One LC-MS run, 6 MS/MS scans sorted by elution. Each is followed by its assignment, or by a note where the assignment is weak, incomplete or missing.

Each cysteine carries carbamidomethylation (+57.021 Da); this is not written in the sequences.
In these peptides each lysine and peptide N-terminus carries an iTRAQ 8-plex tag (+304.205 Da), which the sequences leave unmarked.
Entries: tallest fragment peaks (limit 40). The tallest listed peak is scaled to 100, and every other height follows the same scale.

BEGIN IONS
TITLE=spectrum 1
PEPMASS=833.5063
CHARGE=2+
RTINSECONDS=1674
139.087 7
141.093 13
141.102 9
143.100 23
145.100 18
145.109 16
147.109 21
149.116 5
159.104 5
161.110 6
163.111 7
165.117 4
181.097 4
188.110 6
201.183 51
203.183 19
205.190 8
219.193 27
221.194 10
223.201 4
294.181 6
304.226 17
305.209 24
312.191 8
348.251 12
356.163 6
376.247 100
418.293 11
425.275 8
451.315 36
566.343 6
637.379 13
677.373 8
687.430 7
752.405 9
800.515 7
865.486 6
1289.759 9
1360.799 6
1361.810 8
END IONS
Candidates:
1) APTLLIDADK isolated at M+1 (prob. 0.99)
Modifications: only the fixed ones
Calculated monoisotopic mass: 1663.9970 Da
Peaks accounted for: b1 = 376.25, y1 = 451.32, cleaved tag = 305.21, y3 = 637.38, a1 = 348.25, y9 = 1289.76, y4 = 752.41, int PTLL = 425.28, int PTL = 312.19, b5 = 800.52, b4 = 687.43, y2 = 566.34, y5 = 865.49, int PTL-H2O = 294.18

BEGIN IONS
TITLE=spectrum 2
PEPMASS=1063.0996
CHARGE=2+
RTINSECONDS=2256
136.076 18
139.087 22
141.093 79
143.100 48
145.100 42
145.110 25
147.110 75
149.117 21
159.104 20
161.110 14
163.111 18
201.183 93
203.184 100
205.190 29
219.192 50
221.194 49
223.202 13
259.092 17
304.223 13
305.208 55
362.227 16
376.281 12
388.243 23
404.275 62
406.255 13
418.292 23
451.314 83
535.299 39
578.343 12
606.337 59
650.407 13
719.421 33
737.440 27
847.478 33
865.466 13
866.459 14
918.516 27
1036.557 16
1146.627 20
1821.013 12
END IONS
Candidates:
1) TEALQALDAAVSAQK isolated at M+1 (prob. 0.80)
2) something unlisted (prob. 0.20)
Peaks accounted for: y1 = 451.31, b3 = 606.34, b2 = 535.30, b5 = 847.48, b4 = 719.42, y4 = 737.44, b6 = 918.52, b8 = 1146.63, b1 = 406.26, y3 = 650.41, a3 = 578.34

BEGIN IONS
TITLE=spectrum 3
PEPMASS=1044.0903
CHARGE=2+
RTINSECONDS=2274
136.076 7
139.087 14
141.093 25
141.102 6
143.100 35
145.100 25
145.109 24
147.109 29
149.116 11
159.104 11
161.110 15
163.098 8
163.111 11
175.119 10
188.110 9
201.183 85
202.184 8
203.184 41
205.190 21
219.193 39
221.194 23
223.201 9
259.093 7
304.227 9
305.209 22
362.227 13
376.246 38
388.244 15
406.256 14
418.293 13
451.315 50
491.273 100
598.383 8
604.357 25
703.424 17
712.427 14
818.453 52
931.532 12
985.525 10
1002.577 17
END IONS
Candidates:
1) ADIVDIAVSADNFK isolated at M+1 (prob. 0.99)
Modifications: only the fixed ones
Calculated monoisotopic mass: 2085.1567 Da
Peaks accounted for: b2 = 491.27, b5 = 818.45, y1 = 451.32, b1 = 376.25, b3 = 604.36, cleaved tag = 305.21, b7 = 1002.58, b4 = 703.42, y3 = 712.43, b6 = 931.53, y6 = 985.53, y2 = 598.38

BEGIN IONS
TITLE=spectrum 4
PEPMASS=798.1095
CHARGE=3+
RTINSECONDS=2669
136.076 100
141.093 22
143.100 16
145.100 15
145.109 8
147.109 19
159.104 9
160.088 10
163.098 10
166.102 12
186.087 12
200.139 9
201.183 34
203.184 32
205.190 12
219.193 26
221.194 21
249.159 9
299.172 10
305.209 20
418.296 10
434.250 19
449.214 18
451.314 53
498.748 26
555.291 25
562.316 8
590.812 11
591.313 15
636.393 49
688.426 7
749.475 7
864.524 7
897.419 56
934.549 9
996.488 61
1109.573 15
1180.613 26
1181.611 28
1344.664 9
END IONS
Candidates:
1) SFQDVDIVLASAGGSTSK isolated at M+2 (prob. 0.50)
2) SFQDDVIVLASAGGSTSK isolated at M+2 (prob. 0.05)
3) something unlisted (prob. 0.45)
Peaks accounted for, assuming the first: b6 = 996.49, y1 = 451.31, b7 = 1109.57

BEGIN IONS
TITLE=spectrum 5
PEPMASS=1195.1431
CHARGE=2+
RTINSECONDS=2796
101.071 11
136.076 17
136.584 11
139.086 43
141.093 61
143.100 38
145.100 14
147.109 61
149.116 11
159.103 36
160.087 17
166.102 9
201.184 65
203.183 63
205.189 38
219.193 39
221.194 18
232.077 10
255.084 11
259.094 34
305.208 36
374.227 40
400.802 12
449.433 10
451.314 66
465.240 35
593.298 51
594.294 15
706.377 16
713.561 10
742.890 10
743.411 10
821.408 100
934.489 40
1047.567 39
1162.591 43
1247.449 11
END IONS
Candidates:
1) CQIDLIDLLEEYQ(+0.98)K (prob. 0.50)
2) CQIDLIDLLEEYQK isolated at M+1 (prob. 0.35)
Peaks accounted for, assuming the first: b4 = 821.41, y1 = 451.31, b2 = 593.30, b7 = 1162.59, b5 = 934.49, b6 = 1047.57, cleaved tag = 305.21, b1 = 465.24, immonium Y = 136.08, b3 = 706.38, immonium Q = 101.07, y3 = 743.41

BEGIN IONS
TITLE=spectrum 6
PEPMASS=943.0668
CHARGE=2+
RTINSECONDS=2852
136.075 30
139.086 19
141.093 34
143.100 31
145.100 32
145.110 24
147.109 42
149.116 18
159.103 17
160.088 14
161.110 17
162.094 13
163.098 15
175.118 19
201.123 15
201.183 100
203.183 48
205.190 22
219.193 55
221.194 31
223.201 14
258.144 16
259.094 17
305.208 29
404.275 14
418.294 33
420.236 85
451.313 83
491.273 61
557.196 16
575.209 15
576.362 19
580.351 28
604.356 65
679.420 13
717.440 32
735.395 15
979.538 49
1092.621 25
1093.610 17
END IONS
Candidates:
1) DALLFDIIVEK isolated at M+1 (prob. 0.99)
Modifications: only the fixed ones
Calculated monoisotopic mass: 1883.1229 Da
Peaks accounted for: b1 = 420.24, y1 = 451.31, b3 = 604.36, b2 = 491.27, b6 = 979.54, b4 = 717.44, cleaved tag = 305.21, y2 = 580.35, b7 = 1092.62, a3 = 576.36, y3 = 679.42

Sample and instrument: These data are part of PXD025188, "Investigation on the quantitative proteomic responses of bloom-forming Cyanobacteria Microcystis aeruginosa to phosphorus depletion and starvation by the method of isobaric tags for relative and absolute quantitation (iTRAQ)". The specimen is from Microcystis aeruginosa. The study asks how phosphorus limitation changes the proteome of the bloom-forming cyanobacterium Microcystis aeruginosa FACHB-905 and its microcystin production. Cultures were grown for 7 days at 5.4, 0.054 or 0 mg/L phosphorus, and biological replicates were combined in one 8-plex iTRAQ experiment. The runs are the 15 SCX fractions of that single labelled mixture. The sample: strain: FACHB-905; material: cells; medium: BG-11 with varied phosphorus; time: 7 days; mixed conditions: phosphorus 5.4 mg/L (2 replicates), 0.054 mg/L (3 replicates), 0 mg/L (3 replicates); fraction: SCX fraction 5. Digestion: trypsin. Fragmentation: HCD; instrument: Q Exactive HF.